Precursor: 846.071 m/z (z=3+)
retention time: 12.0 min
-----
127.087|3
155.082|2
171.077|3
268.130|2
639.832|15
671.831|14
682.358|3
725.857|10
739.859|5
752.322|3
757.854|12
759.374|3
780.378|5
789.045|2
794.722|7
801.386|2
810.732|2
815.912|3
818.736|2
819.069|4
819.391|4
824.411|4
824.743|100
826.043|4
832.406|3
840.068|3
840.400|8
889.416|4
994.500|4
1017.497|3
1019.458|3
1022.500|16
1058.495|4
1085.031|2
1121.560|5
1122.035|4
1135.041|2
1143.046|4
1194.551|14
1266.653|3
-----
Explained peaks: none
Leading candidate: unknown

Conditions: Cleavage enzyme: trypsin. Data acquired on Orbitrap Exploris 480.